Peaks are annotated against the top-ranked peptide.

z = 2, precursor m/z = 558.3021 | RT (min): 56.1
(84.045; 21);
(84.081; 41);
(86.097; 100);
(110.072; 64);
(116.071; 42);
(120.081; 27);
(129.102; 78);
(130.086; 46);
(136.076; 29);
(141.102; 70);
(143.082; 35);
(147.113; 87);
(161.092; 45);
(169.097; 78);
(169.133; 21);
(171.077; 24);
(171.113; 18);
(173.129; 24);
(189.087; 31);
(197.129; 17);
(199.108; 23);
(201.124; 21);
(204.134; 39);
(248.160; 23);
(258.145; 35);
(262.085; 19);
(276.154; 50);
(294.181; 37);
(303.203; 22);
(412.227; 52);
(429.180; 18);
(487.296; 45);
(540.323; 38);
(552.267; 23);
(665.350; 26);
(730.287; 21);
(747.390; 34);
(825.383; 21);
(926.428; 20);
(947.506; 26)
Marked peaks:
147.113	y1
204.134	y2
303.203	y3
747.390	y7
947.506	y9
169.097	b2
129.102	y1-H2O
130.086	y1-NH3
141.102	a2
84.045	imm. E-H2O
84.081	imm. K-NH3
Proposed sequence: APTVTEDVVGK (high, 99%)
Modifications: none
Monoisotopic mass: 1114.5870 Da
Source protein: SHC-transforming protein homolog 1 (shc-1, Q9TYT3)
Taxon: Caenorhabditis elegans
Measured neutral mass: 1114.590 Da

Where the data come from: The study's record names Caenorhabditis elegans and Homo sapiens. Cleaved with trypsin. Instrument used: Q Exactive HF. Fragmentation used: HCD.